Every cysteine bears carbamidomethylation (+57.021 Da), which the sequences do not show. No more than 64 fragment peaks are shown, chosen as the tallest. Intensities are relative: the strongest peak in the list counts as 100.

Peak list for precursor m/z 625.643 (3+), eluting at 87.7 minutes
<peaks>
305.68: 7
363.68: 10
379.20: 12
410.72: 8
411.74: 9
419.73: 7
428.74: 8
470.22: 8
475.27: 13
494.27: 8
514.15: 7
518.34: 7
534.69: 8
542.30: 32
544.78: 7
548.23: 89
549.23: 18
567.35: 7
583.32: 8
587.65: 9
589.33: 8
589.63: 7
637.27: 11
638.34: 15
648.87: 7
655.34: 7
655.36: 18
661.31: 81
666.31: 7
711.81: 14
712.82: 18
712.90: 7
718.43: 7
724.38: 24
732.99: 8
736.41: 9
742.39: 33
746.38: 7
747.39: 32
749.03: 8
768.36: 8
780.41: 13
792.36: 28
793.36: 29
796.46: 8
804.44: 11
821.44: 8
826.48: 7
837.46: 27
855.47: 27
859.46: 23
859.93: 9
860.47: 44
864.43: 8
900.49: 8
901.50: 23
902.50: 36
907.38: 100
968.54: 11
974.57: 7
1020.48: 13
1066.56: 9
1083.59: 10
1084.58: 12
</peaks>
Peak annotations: y4 at 548.23 | y5 +I at 661.31 | y6 +M at 792.36 | y7 +D at 907.38 | y8 +L at 1020.48 | b5 at 655.36 | b6 +S at 742.39 | b7 +L at 855.47 | b8 +L at 968.54 | b9 +D at 1083.59 | b9 2+ at 542.30 | b4-NH3 at 475.27 | b5-NH3 at 638.34 | b6-H2O at 724.38 | b7-H2O at 837.46 | b7-NH3 2+ at 419.73 | b9-NH3 at 1066.56
Best candidate: QHLIYSLLDMIEEDR
How sure: 0.90
Modifications: none; Chemical formula: C82H131N21O27S; Precursor neutral mass: 1873.907 Da; Stretches of unproven order: Q1-Y5, E12-R15

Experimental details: Sampled organism(s): Adineta vaga. Sample details: material: whole animal soluble protein extract. Protease used: trypsin. Spectra from timsTOF Pro.